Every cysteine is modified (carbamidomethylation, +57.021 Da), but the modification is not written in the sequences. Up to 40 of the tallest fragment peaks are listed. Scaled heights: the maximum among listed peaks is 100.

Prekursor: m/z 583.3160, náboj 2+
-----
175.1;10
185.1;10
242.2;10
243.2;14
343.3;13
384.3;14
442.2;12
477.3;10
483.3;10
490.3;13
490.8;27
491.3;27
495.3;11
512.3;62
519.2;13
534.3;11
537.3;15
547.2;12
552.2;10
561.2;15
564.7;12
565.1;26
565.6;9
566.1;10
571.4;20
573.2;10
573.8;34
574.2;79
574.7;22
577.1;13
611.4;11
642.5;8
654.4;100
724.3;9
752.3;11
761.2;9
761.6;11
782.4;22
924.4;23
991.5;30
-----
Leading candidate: ALAQQPDPLGR - near certain
Calculated mass: 1164.6251 Da
Share of listed intensity explained: 49%
Bond coverage: 5 of 10
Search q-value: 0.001
Measured neutral mass: 1164.617 Da
Interpreted peaks:
175.1 → y1+
442.2 → y4+
654.4 → y6+
782.4 → y7+
491.3 → y9++
185.1 → b2+
384.3 → b4+
512.3 → b5+
724.3 → b7+
991.5 → b10+
495.3 → b5-NH3+
574.2 → prec-H2O++

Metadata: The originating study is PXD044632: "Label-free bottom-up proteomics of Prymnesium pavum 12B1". Taxon: Prymnesium parvum. Recorded for this sample: strain: 12B1; material: lyophilized cell pellet; extract: tryptic peptides (urea/SDS lysate). Digested with trypsin. MS/MS on Orbitrap Fusion, fragmentation by CID. The fragment scans are low resolution (about ±0.5 m/z).